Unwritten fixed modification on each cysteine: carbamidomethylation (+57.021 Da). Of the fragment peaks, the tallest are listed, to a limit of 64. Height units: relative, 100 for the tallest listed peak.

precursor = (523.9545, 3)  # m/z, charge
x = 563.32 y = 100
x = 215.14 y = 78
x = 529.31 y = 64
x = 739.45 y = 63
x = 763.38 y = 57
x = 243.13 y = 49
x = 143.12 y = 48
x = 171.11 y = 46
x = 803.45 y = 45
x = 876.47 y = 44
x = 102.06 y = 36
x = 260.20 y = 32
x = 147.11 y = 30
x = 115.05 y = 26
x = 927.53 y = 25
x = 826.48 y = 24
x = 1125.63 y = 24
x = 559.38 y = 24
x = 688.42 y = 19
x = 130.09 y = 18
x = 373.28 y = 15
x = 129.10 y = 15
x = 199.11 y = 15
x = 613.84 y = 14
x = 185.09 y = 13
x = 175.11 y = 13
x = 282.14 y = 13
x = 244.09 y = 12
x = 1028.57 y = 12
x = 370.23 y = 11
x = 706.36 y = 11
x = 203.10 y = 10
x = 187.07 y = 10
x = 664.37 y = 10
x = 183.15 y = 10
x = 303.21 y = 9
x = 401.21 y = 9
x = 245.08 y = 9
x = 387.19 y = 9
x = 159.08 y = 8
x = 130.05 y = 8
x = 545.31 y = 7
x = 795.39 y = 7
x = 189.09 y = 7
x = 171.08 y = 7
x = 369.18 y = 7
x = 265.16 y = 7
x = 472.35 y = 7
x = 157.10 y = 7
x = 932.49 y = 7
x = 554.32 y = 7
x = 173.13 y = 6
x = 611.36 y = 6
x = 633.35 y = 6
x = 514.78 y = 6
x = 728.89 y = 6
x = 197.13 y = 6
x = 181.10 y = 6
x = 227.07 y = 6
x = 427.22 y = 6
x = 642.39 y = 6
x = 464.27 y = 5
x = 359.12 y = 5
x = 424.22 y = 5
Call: LETTPTTSPLPERK
Conf.: high, 99%
Precursor error: +0.4 ppm; Share of listed intensity explained: 60%; Bond coverage: 12 of 13; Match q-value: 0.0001; Protein's organism: Homo sapiens; Residues the ladder does not order: P11-E12
Peak assignments: 147.11 is y1, 303.21 is y2, 529.31 is y4, 265.16 is y4^2, 642.39 is y5, 739.45 is y6, 370.23 is y6^2, 826.48 is y7, 927.53 is y8, 464.27 is y8^2, 1028.57 is y9, 1125.63 is y10, 563.32 is y10^2, 613.84 is y11^2, 664.37 is y12^2, 728.89 is y13^2, 243.13 is b2, 129.10 is y1-H2O, 130.09 is y1-NH3, 427.22 is b4-H2O, 215.14 is a2, 157.10 is internal SP-CO, 171.08 is internal TS-H2O, 171.11 is internal TP-CO, 175.11 is internal TT-CO, 181.10 is internal TP-H2O, 185.09 is internal SP, 189.09 is internal TS, 199.11 is internal TP, 203.10 is internal TT, 387.19 is internal PTTS, 102.06 is imm E

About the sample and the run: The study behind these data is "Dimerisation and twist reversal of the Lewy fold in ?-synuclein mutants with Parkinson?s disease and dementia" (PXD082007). organism=Homo sapiens. Sample details: material: brain; extract: sarkosyl-insoluble fraction; method: label-free LC-MS/MS, Q Exactive Plus. Enzyme used for proteolysis: trypsin. Frag. method: HCD.